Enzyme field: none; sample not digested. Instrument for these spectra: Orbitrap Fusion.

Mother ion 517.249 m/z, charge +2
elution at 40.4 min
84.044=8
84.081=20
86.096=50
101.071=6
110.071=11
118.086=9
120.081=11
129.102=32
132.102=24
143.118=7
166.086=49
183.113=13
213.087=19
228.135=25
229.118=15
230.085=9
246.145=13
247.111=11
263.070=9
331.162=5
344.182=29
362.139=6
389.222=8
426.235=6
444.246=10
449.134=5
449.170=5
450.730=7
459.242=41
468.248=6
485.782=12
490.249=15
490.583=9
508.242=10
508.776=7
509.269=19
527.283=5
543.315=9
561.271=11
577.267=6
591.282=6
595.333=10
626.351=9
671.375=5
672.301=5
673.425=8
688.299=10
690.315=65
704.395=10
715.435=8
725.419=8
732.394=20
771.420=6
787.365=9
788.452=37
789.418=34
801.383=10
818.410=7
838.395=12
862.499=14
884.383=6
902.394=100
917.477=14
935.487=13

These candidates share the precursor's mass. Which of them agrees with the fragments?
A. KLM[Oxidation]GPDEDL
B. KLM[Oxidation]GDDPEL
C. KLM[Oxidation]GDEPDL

The answer is C. In terms of matched b and y ions, the counts are 4 for A, 4 for B and 7 for C.

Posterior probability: 99%
Ions assigned:
84.04 → imm(E-H2O)
84.08 → imm(K-NH3)
86.10 → imm(L/I)
132.10 → y1
229.12 → y2-H2O
344.18 → y3
389.22 → b3
449.13 → int(M[Oxidation]GDE)
508.24 → precursor-H2O²⁺
561.27 → b5
672.30 → b6-H2O
690.32 → b6
787.37 → b7
838.40 → b8-CH4SO
884.38 → b8-H2O
902.39 → b8
Probable second peptide in the scan: VM[Oxidation]DSKIVQV/2 at m/z 517.78, with y1 118.09, y2 246.15, b2 247.11, b3 362.14, b4 449.17, b5 577.27, y6 673.43, y7 788.45, b7 789.42, b8 917.48, y8 935.49